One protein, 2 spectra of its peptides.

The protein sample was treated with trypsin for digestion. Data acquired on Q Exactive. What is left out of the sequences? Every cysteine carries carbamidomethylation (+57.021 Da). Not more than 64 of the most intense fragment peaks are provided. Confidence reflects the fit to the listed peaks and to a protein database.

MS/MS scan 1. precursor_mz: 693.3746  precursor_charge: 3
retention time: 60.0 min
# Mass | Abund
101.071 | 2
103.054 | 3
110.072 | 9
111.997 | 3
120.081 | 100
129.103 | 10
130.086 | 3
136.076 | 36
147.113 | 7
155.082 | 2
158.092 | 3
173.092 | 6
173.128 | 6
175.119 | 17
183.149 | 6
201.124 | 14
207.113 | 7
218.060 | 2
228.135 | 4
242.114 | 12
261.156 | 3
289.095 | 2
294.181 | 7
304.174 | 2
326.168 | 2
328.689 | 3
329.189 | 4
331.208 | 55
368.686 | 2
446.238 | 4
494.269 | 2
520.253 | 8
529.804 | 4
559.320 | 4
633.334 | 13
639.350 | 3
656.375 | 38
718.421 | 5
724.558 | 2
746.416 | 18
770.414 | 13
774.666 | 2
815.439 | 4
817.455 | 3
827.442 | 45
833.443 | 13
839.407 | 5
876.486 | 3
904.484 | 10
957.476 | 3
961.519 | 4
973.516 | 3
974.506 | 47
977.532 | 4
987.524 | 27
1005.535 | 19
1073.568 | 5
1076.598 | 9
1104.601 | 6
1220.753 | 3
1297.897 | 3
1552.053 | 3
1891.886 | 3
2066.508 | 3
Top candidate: FRSEILSATVFGNPIDGVR (confidence 99%)
Ion assignments: imm(F) = 120.081, int AT-H2O = 155.082, y1-NH3 = 158.092, int AT = 173.092, int LS-CO = 173.128, y1 = 175.119, int LS = 201.124, b2 = 304.174, int PID = 326.168, y6++ = 328.689, y3 = 331.208, y4 = 446.238, b9-H2O++ = 494.269, b4 = 520.253, y5 = 559.320, b5 = 633.334, y6-NH3 = 639.350, y6 = 656.375, a6 = 718.421, b6 = 746.416, y7 = 770.414, b7-H2O = 815.439, y8 = 827.442, b7 = 833.443, b8 = 904.484, y9-NH3 = 957.476, y9 = 974.506, b9-H2O = 987.524, b9 = 1005.535, y10 = 1073.568, b10 = 1104.601

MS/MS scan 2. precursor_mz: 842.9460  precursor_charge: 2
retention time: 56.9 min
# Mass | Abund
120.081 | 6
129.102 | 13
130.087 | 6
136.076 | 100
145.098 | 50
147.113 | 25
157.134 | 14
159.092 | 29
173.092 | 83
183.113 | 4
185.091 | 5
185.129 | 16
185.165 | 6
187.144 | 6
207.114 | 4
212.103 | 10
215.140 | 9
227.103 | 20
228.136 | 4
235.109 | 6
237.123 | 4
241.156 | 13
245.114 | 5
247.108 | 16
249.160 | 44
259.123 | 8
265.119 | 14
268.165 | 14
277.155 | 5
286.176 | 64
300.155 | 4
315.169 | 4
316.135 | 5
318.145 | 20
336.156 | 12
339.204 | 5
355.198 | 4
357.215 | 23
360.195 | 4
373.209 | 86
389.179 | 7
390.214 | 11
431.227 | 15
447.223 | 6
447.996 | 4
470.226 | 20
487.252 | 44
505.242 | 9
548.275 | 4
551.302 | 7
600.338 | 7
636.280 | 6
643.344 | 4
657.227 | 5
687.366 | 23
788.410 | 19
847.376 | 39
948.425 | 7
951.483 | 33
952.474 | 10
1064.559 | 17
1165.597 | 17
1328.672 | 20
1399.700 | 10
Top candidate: TAIAYTLYTSLNPEK (confidence 99%)
Ion assignments: y1-H2O = 129.102, y1-NH3 = 130.087, imm(Y) = 136.076, a2 = 145.098, y1 = 147.113, int AI-CO = 157.134, b2 = 173.092, int AI = 185.129, int TL-CO = 187.144, int AY-CO = 207.114, int NP = 212.103, int TL = 215.140, int PE = 227.103, int LN = 228.136, int AY = 235.109, int YT-CO = 237.123, int YT-H2O = 247.108, int LY-CO = 249.160, int YT = 265.119, b3-H2O = 268.165, int LY = 277.155, b3 = 286.176, int SLN = 315.169, int AYT-H2O = 318.145, int AYT = 336.156, b4-H2O = 339.204, y3-H2O = 355.198, b4 = 357.215, y3 = 373.209, y4-NH3 = 470.226, y4 = 487.252, y5 = 600.338, y6 = 687.366, y7 = 788.410, y8 = 951.483, y9 = 1064.559, y10 = 1165.597, y11 = 1328.672, y12 = 1399.700

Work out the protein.
Trypsin domain-containing protein (TPE_2799, S6A5D3, Treponema pedis).

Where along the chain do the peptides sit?
FRSEILSATVFGNPIDGVR (321-339), TAIAYTLYTSLNPEK (340-354).

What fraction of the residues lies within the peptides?
Of the 589 residues in the protein, the peptides cover 34, or 6%.